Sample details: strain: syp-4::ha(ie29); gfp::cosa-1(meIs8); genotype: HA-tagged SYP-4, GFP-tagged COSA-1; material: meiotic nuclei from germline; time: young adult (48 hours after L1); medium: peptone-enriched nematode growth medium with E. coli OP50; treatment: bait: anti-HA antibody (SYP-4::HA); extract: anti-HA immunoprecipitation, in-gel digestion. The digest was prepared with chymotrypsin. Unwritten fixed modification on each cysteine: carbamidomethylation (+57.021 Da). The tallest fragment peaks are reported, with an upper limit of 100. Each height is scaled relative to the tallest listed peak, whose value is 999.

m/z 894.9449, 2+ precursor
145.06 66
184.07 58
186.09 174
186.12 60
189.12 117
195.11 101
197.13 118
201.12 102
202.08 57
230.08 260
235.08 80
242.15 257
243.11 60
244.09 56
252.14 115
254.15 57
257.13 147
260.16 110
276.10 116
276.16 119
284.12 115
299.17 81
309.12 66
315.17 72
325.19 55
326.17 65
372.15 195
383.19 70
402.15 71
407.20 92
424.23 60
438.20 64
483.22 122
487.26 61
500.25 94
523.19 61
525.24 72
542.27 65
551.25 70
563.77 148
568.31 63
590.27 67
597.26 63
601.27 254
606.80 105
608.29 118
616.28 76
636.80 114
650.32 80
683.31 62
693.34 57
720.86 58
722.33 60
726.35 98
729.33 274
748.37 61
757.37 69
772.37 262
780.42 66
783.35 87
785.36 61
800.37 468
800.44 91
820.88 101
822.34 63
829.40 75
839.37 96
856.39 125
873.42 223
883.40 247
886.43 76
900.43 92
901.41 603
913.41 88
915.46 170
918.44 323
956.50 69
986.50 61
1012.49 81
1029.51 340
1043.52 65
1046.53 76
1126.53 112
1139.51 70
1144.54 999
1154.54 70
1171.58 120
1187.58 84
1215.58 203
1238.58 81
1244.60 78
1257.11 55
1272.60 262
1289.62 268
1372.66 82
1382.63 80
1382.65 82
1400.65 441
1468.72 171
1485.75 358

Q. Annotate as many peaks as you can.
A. int SG 145.06 | int GQ 186.09 | y2 189.12 | int IS 201.12 | a2 202.08 | b2 230.08 | int QI 242.15 | int DAG 244.09 | int AGQ 257.13 | y3 276.16 | int GQI 299.17 | int KDA 315.17 | int DAGQ 372.15 | b10-H2O²⁺ 563.77 | b5 601.27 | b11²⁺ 608.29 | b12²⁺ 636.80 | b6 729.33 | b14-H2O²⁺ 748.37 | b14²⁺ 757.37 | a7 772.37 | b7-NH3 783.35 | b7 800.37 | b16-NH3²⁺ 820.88 | b16²⁺ 829.40 | a8 873.42 | b8-H2O 883.40 | parent-NH3²⁺ 886.43 | b8 901.41 | b9-NH3 1012.49 | b9 1029.51 | b10-H2O 1126.53 | b10 1144.54 | a11 1187.58 | b11 1215.58 | a12 1244.60 | b12 1272.60 | a13 1372.66 | b13-H2O 1382.65 | b13 1400.65

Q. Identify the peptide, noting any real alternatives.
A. NDSQRQATKDAGQISGL
P(correct): 99%

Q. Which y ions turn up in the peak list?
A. y2 and y3.

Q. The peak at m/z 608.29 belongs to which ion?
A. You are looking at b11²⁺ at m/z 608.29, which corresponds to the first 11 residues (NDSQRQATKDA), charge 2+.

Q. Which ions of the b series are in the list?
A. b2, b5, b6, b7, b8, b9, b10, b11, b12, b13, b14 and b16.

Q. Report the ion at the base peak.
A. m/z 1144.54, ion b10, the first 10 residues (NDSQRQATKD), charge 1+.